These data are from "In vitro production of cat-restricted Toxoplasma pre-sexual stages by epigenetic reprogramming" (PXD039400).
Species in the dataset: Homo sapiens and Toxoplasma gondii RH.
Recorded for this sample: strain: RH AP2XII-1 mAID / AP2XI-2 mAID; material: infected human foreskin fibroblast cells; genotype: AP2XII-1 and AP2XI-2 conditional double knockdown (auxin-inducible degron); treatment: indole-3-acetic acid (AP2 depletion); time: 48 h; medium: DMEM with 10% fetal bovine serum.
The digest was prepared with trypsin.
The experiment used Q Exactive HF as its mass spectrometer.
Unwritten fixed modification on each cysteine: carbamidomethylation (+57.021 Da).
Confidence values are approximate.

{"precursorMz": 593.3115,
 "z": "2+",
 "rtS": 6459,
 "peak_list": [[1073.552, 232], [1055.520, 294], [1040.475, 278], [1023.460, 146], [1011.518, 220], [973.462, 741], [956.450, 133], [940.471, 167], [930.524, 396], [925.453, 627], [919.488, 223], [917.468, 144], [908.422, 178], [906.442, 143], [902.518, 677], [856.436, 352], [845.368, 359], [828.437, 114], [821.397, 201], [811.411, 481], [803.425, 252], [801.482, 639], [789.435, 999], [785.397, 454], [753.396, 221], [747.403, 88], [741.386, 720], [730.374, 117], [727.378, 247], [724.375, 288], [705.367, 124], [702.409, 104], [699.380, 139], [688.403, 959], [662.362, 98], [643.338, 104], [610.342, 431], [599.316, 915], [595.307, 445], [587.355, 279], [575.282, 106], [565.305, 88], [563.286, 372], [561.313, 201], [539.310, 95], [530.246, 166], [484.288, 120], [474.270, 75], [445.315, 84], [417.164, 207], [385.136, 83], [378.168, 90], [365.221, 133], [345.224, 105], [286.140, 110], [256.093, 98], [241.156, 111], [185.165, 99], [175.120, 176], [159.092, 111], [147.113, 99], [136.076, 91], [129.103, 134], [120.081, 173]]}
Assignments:
* 175.12 = y1 +R
* 345.22 = y3 +GI
* 474.27 = y4 +E
* 587.36 = y5 +L
* 688.40 = y6 +T
* 801.48 = y7 +L
* 930.52 = y8 +E
* 256.09 = b2 +[Delta:H(2)C(2)]-ND
* 385.14 = b3 +E
* 1011.52 = b9
Candidate: [Delta:H(2)C(2)]-NDELTLEGIR, probability 85%
Calculated mass: 1184.6037 Da
Matched intensity: 18%
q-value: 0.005
Organism: Toxoplasma gondii
Observed mass: 1184.608 Da